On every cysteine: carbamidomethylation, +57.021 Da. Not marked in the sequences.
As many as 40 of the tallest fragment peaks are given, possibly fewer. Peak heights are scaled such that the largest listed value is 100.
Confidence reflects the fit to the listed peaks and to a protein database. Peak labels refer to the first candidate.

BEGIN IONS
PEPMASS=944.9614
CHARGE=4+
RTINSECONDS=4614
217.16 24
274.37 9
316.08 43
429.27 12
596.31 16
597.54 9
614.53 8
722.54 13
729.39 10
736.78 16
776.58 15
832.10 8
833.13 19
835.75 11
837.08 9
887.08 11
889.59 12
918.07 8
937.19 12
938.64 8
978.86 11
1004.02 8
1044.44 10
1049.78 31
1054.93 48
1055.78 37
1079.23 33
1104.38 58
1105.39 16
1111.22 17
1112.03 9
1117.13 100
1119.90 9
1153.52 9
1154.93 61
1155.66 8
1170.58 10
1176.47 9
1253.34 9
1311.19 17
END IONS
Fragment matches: 596.31 is y(5); 776.58 is y(14)++; 833.13 is y(15)++; 918.07 is y(17)++; 1004.02 is y(19)++; 1054.93 is y(20)++; 1104.38 is y(21)++; 1153.52 is y(22)++; 1253.34 is y(24)++; 978.86 is y(27)+++; 1079.23 is y(31)+++; 1117.13 is y(32)+++; 1154.93 is y(33)+++; 217.16 is b(2); 316.08 is b(3); 429.27 is b(4); 614.53 is b(6); 736.78 is y(21)+++ or b(14)++; 835.75 is b(16)++ or y(24)+++; 889.59 is y(16)++ or b(26)-H2O+++
Best hit: TDVINAGGDWQDKAVVTDGGIITSRNPGDLDAFCAK
Reliability: very likely
Mods: only the fixed ones
Precursor error: +1.4 ppm
Bonds covered: 15 of 35
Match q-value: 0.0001
Taxon: Methylorubrum extorquens

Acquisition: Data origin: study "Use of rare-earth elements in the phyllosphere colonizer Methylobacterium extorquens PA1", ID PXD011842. Sample source (organism): Methylorubrum extorquens PA1. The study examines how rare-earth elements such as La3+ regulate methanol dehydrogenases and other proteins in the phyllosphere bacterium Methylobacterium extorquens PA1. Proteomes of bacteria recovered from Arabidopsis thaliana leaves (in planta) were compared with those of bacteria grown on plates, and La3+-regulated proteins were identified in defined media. The sample: strain: PA1; material: bacterial cells; setting: in planta (Arabidopsis thaliana phyllosphere). The protein sample was treated with trypsin for digestion. For these measurements the instrument was Orbitrap Fusion and fragmentation was done by HCD. Low-resolution MS/MS; allow 0.5 m/z on fragment masses.